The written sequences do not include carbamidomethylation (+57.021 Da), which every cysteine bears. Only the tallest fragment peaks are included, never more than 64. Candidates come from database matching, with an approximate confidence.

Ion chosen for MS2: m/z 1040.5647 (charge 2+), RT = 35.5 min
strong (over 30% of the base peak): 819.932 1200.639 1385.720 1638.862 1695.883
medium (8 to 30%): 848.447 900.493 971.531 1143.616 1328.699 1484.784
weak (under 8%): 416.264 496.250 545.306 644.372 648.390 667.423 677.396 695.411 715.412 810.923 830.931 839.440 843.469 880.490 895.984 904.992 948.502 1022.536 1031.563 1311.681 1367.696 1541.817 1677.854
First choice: LASIGPGVGQGTAAGQAVEGIAR (confidence 99%)
PTMs: none | Theoretical neutral mass: 2079.1073 Da | Error: +3.6 ppm | Bond coverage: 17 of 22 | Termini: one end was not made by the enzyme | Order not fixed by the main ion series: L1-A2, T12-A13, G20-R23
Identified fragments:
416.264 → y4
496.250 → int PGVGQG
545.306 → y5
644.372 → y6
677.396 → b8-H2O
695.411 → b8
715.412 → y7
810.923 → y18-H2O^2
819.932 → y18^2
839.440 → y19-H2O^2
843.469 → y8
848.447 → y19^2
880.490 → b10
895.984 → y20-H2O^2
900.493 → y9
904.992 → y20^2
948.502 → y21^2
971.531 → y10
1031.563 → precursor-H2O^2
1143.616 → y12
1200.639 → y13
1311.681 → y14-NH3
1328.699 → y14
1367.696 → y15-H2O
1385.720 → y15
1484.784 → y16
1541.817 → y17
1638.862 → y18
1677.854 → y19-H2O
1695.883 → y19

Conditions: Material from Arabidopsis thaliana was analysed. Conditions of this sample: strain: Col-0; time: 2.5 weeks growth; medium: soil, 16 hour photoperiod. Digestion enzyme: trypsin. For these measurements the instrument was Q Exactive.